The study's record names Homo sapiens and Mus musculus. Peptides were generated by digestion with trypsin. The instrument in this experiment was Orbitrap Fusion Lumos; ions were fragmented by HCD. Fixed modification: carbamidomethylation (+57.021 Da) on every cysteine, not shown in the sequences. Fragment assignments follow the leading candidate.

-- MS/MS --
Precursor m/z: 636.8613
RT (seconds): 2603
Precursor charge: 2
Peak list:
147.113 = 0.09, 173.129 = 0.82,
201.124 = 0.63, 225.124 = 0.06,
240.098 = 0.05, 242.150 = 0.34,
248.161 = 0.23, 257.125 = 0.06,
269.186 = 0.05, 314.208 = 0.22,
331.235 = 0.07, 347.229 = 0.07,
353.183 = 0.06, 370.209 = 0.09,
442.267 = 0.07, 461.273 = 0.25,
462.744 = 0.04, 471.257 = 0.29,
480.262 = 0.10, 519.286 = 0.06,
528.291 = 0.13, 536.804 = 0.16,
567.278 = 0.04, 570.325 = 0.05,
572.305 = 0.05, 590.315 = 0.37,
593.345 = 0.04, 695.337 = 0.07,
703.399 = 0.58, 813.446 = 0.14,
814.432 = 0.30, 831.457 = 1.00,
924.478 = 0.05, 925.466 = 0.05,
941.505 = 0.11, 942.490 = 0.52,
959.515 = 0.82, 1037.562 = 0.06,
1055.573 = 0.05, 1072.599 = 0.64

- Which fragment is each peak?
  y1 = 147.11; y2 = 248.16; y3 = 347.23; y4 = 461.27; y5 = 590.32; y6 = 703.40; y7 = 831.46; y8 = 959.52; y8^2+ = 480.26; y9 = 1072.60; y9^2+ = 536.80; y10^2+ = 593.35; b2 = 201.12; b3 = 314.21; b4 = 442.27; b5 = 570.33; y5-H2O = 572.31; y7-H2O = 813.45; y7-NH3 = 814.43; y8-H2O = 941.51; y8-NH3 = 942.49; y8-H2O^2+ = 471.26; y9-NH3 = 1055.57; y9-NH3^2+ = 528.29; a2 = 173.13; internal-LQ = 242.15; internal-QQ = 257.13; internal-LQQ = 370.21

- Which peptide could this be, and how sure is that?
  SLLQQLENVTK, 99%

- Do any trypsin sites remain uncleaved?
  The peptide contains none.

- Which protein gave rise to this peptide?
  E3 ubiquitin-protein ligase TRIM33 (TRIM33, Q9UPN9, Homo sapiens), residues 379 to 389 (not unique: other genes encoding it, 1).

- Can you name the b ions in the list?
  b2, b3, b4 and b5.

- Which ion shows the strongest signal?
  That peak, m/z 831.457, is y7: the last 7 residues (QLENVTK), charge 1+.